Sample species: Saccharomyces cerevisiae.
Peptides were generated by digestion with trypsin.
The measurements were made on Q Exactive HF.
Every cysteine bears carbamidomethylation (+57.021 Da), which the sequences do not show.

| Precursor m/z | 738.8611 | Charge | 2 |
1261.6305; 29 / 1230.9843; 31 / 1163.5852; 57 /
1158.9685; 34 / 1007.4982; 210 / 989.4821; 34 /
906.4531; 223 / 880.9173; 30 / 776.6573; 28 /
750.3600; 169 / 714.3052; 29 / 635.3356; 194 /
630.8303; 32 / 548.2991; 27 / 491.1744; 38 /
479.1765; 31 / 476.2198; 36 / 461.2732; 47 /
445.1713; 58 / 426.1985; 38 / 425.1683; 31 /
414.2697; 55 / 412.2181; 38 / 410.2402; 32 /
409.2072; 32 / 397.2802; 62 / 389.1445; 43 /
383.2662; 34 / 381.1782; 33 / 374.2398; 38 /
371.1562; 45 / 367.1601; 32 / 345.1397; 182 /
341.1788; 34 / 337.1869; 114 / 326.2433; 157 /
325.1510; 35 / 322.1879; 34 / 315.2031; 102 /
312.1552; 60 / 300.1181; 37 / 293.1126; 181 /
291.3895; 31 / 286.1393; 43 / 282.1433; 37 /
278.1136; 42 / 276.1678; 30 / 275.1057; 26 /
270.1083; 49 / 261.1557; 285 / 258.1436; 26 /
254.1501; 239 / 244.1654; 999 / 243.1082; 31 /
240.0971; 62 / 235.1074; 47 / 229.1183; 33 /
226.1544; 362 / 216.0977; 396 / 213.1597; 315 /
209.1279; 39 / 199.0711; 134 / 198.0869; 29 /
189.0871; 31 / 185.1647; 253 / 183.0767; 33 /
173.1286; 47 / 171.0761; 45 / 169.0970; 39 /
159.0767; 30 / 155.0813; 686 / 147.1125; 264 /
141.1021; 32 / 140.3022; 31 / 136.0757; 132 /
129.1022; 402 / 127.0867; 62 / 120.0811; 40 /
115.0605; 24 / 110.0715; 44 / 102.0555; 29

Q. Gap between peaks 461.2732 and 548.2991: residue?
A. The distance between the peaks is 87.0259, which fits the residue mass of serine (S), 87.0320.

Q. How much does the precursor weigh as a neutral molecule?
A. The neutral mass is 1475.708 Da, from (m/z − 1.00728) × 2.

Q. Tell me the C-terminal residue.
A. Lysine [K].

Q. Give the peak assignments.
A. 147.1125 = y1, 261.1557 = y2, 374.2398 = y3, 461.2732 = y4, 548.2991 = y5, 635.3356 = y6, 750.3600 = y7, 906.4531 = y9, 1007.4982 = y10, 1163.5852 = y12, 630.8303 = y13^2, 371.1562 = b4, 129.1022 = y1-H2O, 989.4821 = y10-H2O, 199.0711 = b2-H2O, 189.0871 = a2, 286.1393 = a3, 254.1501 = int PGV, 258.1436 = int GVT, 270.1083 = int DPG, 412.2181 = int PGVTG

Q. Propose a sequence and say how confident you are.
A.
1) TDPGVTGVDSSSLNK: 99%

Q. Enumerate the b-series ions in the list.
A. b4.

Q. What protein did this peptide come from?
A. Regulator of calcineurin 2 (RCN2, Q12044), residues 132 to 146.

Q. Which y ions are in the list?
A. y1, y2, y3, y4, y5, y6, y7, y9, y10, y12 and y13.